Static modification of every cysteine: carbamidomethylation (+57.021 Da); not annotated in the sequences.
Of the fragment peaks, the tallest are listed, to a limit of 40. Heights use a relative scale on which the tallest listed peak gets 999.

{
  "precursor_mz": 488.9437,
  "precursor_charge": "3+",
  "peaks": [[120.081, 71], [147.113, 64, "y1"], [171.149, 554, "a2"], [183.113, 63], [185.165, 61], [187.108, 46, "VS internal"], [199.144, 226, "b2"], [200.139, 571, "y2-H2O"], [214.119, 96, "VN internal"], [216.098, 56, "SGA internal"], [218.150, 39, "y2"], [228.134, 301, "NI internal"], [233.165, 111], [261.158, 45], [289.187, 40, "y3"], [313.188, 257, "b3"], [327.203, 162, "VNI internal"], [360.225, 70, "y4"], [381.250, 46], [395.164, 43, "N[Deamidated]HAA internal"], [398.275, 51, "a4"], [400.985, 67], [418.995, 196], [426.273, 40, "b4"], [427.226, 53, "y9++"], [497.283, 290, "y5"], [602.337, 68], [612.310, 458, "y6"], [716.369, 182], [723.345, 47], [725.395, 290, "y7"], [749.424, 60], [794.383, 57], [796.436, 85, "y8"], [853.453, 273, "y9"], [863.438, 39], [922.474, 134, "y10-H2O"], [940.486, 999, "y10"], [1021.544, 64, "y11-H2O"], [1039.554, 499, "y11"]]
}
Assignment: VVNIVSGALN[Deamidated]HAAAK (prob. 99%)
Formula: C64H109N19O20
Calculated mass: 1463.8096 Da
Error: -0.2 ppm
Matched intensity: 84%
Bond coverage: 13 of 14
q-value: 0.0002
From protein: serine--tRNA ligase (LOC113505465, A0A7E5WV00)
Organism: Trichoplusia ni
Observed mass: 1463.809 Da
Order not shown by the fragments: none

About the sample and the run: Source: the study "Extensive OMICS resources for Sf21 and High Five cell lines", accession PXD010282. Species listed for the study: Spodoptera frugiperda and Trichoplusia ni. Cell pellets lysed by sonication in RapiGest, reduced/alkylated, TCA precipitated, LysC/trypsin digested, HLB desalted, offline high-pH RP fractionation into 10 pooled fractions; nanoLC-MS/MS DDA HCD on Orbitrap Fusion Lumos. Experimental condition: strain: High Five; material: cells; extract: tryptic peptides, high pH reversed-phase prefractionated; method: MaxQuant Andromeda peak list, HCD FTMS. Cleaved with trypsin. Peaks come from MaxQuant's processed lists, in which most multiply charged fragments are given as 1+.